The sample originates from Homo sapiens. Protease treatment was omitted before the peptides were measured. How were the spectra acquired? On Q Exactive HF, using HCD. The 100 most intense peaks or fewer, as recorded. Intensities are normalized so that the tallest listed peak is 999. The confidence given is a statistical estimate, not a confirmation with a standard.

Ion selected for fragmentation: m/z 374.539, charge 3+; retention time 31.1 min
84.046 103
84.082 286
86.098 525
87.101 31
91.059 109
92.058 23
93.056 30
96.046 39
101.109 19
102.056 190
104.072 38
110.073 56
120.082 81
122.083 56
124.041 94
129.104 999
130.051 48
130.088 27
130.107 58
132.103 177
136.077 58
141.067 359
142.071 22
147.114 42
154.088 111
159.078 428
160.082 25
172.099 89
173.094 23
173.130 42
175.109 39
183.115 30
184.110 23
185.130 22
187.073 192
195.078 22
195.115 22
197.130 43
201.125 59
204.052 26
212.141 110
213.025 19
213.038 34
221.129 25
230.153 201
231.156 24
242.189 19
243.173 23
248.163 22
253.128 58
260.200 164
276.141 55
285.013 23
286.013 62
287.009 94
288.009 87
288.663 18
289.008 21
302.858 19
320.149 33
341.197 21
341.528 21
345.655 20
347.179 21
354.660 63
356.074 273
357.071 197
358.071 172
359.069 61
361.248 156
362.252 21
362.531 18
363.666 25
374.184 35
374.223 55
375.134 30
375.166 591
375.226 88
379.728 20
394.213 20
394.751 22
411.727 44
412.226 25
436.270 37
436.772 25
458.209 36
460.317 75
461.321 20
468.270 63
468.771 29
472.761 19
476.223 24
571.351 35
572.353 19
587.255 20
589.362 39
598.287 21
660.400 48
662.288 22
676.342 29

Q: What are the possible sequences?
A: GEM[+15.9949]KAEVTKL - 99%

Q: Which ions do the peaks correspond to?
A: E-H2O immonium = 84.046, K-NH3 immonium = 84.082, L/I immonium = 86.098, L/I immonium M+1 = 87.101, K immonium = 101.109, E immonium = 102.056, y1 = 132.103, a2 = 159.078, a2 M+1 = 160.082, b2 = 187.073, y2-H2O = 242.189, y2-NH3 = 243.173, y2 = 260.200, int M[+15.9949]KA = 347.179, y3 = 361.248, y3 M+1 = 362.252, y7^2+ = 394.751, y8-CH4SO^2+ = 436.270, y8-CH4SO^2+ M+1 = 436.772, y4 = 460.317, y4 M+1 = 461.321, y8^2+ = 468.270, y8^2+ M+1 = 468.771, int EM[+15.9949]KA = 476.223, y5-H2O = 571.351, y5-H2O M+1 = 572.353, y5 = 589.362, b6-CH4SO = 598.287, y6 = 660.400, b6 = 662.288

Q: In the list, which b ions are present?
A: b2 and b6.